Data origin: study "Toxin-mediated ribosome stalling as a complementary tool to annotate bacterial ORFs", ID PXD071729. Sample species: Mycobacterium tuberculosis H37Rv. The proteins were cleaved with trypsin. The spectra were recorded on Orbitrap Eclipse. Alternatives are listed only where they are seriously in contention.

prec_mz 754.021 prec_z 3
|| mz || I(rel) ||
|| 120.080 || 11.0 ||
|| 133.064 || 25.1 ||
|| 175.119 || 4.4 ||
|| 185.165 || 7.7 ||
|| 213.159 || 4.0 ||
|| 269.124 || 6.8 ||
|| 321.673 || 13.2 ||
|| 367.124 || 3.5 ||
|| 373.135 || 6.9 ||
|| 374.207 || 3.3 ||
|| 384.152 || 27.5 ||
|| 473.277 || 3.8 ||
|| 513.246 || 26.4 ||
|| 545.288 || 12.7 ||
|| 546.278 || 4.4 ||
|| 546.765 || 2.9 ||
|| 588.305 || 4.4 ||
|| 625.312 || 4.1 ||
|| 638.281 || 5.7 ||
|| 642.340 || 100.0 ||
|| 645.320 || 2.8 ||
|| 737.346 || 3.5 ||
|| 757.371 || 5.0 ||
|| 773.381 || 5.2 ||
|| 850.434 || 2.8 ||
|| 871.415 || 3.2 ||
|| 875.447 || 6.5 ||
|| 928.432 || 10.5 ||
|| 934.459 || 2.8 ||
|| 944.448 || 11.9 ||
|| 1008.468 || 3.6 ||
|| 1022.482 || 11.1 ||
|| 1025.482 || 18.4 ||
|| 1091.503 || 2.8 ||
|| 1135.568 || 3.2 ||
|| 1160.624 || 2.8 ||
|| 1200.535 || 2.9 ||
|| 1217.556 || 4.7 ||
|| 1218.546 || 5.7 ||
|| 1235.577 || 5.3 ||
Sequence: YPLVDGQGNFGSPGNDPPAAMR
Match confidence: almost certain, 99%
Modified residues: none
Calculated monoisotopic mass: 2259.0379 Da
Share of listed intensity explained: 79%
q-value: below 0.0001
Taxon: Mycobacterium tuberculosis
Observed mass: 2259.041 Da
Order not fixed by the main ion series: Y1-L3, G8-N9, G11-S12, P18-M21
Annotation: 120.08 imm F, 175.12 y1, 185.17 int(LV-CO), 213.16 int(LV), 269.12 int(PGN), 321.67 y6^2+, 374.21 b3, 384.15 int(PGND), 473.28 b4, 513.25 y10^2+, 545.29 y5, 588.31 b5, 625.31 y6-NH3, 642.34 y6, 645.32 b6, 757.37 y7, 773.38 b7, 871.42 y8, 928.43 y9, 944.45 b9, 1008.47 y10-NH3, 1025.48 y10, 1091.50 b10, 1217.56 b12-H2O, 1218.55 b12-NH3, 1235.58 b12
Probably mixed in: DEQIGDLVGEAM(+15.99)SK/2 at m/z 754.35, with 373.14 b3, 638.28 y6, 737.35 y7, 850.43 y8, 1022.48 y10, 1135.57 y11